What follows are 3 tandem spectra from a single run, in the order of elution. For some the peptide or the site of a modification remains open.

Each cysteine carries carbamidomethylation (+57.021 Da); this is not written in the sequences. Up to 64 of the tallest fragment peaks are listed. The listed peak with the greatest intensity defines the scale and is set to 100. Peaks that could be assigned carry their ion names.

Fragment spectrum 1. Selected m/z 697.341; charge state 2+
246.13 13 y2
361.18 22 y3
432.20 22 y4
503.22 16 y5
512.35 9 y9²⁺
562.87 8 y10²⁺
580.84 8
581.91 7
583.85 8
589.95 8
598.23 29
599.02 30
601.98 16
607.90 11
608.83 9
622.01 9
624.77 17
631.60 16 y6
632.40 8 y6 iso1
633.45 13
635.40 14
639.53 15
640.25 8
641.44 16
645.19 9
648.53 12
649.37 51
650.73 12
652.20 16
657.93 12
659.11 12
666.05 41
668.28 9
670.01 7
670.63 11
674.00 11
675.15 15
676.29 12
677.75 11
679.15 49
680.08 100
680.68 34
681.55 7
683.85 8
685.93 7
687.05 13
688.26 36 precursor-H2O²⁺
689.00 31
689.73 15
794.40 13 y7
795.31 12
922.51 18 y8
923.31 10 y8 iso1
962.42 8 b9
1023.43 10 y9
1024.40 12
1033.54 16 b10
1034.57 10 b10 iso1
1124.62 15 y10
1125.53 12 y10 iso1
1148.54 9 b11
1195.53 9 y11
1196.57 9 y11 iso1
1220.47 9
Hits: {"VVATTQM(diox)QAADAR": "probable"}

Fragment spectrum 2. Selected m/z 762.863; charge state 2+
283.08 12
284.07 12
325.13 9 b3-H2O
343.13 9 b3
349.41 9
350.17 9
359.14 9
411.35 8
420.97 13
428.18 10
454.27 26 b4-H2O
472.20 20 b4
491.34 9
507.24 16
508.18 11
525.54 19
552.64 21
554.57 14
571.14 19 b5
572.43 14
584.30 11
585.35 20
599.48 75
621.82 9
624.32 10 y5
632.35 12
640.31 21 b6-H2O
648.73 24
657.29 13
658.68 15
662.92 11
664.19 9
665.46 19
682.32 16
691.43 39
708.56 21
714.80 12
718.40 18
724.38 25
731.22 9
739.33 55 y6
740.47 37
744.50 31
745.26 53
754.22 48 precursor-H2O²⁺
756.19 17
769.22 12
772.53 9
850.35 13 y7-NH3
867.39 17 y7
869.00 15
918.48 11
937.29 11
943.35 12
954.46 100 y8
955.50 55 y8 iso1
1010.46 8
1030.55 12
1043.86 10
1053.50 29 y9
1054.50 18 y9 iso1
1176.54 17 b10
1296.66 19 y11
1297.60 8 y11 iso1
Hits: {"EVNEVSQN(deam)FQTTK": "probable"}

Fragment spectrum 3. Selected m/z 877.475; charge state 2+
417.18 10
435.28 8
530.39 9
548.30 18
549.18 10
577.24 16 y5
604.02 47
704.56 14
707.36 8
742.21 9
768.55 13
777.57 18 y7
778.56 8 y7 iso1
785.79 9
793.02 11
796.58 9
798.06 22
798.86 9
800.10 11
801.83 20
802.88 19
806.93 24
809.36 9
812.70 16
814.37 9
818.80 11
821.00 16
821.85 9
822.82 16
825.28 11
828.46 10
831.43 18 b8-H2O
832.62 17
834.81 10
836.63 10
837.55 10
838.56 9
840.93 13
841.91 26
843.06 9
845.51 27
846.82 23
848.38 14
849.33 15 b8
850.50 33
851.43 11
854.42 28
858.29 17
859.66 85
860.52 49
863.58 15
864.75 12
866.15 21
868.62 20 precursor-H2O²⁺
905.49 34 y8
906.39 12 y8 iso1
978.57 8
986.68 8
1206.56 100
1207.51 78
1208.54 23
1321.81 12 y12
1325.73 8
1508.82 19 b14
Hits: {"AVVYSN(deam)TIQSIM(ox)AIVK": "uncertain"}

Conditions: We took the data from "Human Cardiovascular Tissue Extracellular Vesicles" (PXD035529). Tissue enzymatic digestion, serial (ultra)centrifugation, iodixanol density-gradient EV isolation; peptides on Easy-nLC1000 with C18 trap and EASY-Spray column, 90 min gradient, Orbitrap Fusion Lumos, CID ion-trap MS/MS, iodixanol mass excluded. Experimental condition: organism: Homo sapiens; material: aortic valve tissue extracellular vesicles. The enzyme used for digestion was trypsin. Run on Orbitrap Fusion Lumos, fragmented with CID. Fragments were measured at unit resolution, so match them within 0.5 m/z.